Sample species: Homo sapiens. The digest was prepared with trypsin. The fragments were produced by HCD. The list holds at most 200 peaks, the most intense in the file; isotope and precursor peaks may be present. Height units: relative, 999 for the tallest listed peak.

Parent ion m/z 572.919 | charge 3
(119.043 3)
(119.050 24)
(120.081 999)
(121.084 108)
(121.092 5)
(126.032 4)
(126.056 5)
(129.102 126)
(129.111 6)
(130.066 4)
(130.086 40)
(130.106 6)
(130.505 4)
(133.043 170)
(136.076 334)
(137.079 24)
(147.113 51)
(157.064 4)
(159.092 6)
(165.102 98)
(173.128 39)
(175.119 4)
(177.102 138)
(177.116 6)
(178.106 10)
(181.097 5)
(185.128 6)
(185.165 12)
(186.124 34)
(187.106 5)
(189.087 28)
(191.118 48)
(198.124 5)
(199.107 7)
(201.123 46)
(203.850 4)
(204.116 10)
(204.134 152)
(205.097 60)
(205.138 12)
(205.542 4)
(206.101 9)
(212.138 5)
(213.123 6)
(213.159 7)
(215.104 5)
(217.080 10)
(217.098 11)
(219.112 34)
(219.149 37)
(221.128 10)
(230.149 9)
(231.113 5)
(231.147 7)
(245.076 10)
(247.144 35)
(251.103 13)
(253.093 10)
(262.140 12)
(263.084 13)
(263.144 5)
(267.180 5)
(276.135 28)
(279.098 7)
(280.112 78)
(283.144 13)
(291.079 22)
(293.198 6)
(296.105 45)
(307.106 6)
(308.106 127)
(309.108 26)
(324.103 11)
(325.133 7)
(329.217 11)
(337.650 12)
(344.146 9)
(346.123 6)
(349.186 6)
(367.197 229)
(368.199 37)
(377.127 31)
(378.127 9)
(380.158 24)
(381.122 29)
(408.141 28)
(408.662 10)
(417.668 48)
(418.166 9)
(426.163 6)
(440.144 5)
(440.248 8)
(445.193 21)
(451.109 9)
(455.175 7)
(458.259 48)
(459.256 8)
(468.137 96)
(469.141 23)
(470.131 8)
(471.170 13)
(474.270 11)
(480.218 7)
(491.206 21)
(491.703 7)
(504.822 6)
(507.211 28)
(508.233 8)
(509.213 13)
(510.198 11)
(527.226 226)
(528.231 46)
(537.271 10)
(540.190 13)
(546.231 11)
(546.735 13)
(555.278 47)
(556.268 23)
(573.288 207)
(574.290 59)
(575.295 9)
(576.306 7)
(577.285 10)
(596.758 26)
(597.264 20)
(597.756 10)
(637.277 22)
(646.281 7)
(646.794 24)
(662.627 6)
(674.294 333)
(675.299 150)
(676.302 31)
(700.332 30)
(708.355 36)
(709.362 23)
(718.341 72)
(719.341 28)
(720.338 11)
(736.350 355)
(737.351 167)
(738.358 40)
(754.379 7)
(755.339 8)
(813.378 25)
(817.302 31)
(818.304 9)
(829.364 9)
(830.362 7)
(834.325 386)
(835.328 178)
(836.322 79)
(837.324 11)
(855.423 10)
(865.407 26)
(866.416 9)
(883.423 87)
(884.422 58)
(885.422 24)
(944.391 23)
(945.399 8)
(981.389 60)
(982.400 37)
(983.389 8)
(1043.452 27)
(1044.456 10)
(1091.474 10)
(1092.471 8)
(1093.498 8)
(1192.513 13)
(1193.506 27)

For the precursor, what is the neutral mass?
That works out to 1715.735 Da: (m/z − 1.00728) × 3.

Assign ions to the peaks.
120.081 is Imm-F; 121.084 is Imm-F M+1; 129.102 is y1-H2O; 130.086 is y1-NH3; 133.043 is Imm-C(cam); 136.076 is Imm-Y; 137.079 is Imm-Y M+1; 147.113 is y1; 173.128 is int TV-CO; 186.124 is y2-H2O; 187.106 is y2-NH3; 201.123 is int TV; 204.134 is y2; 205.138 is y2 M+1; 212.138 is b2-H2O; 213.123 is b2-NH3; 217.080 is int ED-CO; 230.149 is b2; 245.076 is int ED; 251.103 is int DY-CO; 279.098 is int DY; 280.112 is int FC[Carbamidomethyl]-CO; 296.105 is int C[Carbamidomethyl]Y-CO; 308.106 is int FC[Carbamidomethyl]; 309.108 is int FC[Carbamidomethyl] M+1; 324.103 is int C[Carbamidomethyl]Y; 329.217 is b3; 337.650 is y5^2+; 344.146 is int VED; 349.186 is y3-H2O; 367.197 is y3; 368.199 is y3 M+1; 381.122 is int C[Carbamidomethyl]YG; 408.141 is int EDY; 417.668 is y6^2+; 418.166 is y6^2+ M+1; 426.163 is int DYF; 440.248 is b4-H2O; 445.193 is int TVED; 455.175 is int FC[Carbamidomethyl]F; 458.259 is b4; 468.137 is int C[Carbamidomethyl]FC[Carbamidomethyl]; 469.141 is int C[Carbamidomethyl]FC[Carbamidomethyl] M+1; 471.170 is int YFC[Carbamidomethyl]; 491.206 is y7^2+; 491.703 is y7^2+ M+1; 507.211 is int VEDY; 509.213 is y4-H2O; 510.198 is y4-NH3; 527.226 is y4; 528.231 is y4 M+1; 555.278 is b5-H2O; 674.294 is y5; 675.299 is y5 M+1; 676.302 is y5 M+2; 708.355 is a6; 709.362 is a6 M+1; 718.341 is b6-H2O; 719.341 is b6-H2O M+1; 736.350 is b6; 737.351 is b6 M+1; 738.358 is b6 M+2; 817.302 is y6-NH3; 818.304 is y6-NH3 M+1; 834.325 is y6; 835.328 is y6 M+1; 855.423 is a7; 865.407 is b7-H2O; 866.416 is b7-H2O M+1; 883.423 is b7; 884.422 is b7 M+1; 885.422 is b7 M+2; 981.389 is y7; 982.400 is y7 M+1; 1043.452 is b8; 1044.456 is b8 M+1

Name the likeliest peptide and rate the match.
KTVEDYFC[Carbamidomethyl]FC[Carbamidomethyl]YGK (0.99)

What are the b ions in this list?
b2, b3, b4, b6, b7 and b8.